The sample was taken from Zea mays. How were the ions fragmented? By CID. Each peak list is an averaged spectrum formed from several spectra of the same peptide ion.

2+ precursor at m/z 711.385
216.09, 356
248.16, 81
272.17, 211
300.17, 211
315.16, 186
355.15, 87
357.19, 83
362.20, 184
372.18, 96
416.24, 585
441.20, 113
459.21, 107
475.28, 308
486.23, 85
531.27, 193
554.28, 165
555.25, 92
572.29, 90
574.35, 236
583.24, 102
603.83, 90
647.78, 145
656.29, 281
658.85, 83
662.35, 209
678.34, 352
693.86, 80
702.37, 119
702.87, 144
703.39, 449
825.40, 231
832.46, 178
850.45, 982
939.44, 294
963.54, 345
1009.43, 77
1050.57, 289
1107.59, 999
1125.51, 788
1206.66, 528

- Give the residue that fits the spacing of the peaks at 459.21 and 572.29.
  Gap: 113.08 | Match: leucine or isoleucine (L/I) | Residue mass: 113.08

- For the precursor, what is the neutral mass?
  Neutral mass = 2 × (m/z − 1.00728) = 1420.755 Da.

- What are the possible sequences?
  SQVGSIFQ[Deamidated]VLNTK
How sure: 99%

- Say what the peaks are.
    216.09 b2
  248.16 y2
  315.16 b3
  355.15 b4-NH3
  362.20 y3
  372.18 b4
  441.20 b5-H2O
  459.21 b5
  475.28 y4
  554.28 y10^2
  572.29 b6
  574.35 y5
  603.83 y11^2
  658.85 y12-H2O^2
  702.37 precursor-H2O^2
  702.87 precursor-NH3^2
  703.39 y6
  832.46 y7-H2O
  850.45 y7
  963.54 y8
  1050.57 y9
  1107.59 y10
  1206.66 y11

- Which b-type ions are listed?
  b2, b3, b4, b5 and b6.

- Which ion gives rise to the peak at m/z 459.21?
  The peak at m/z 459.21 is assigned to b5, which represents the first 5 residues (SQVGS), charge 1+.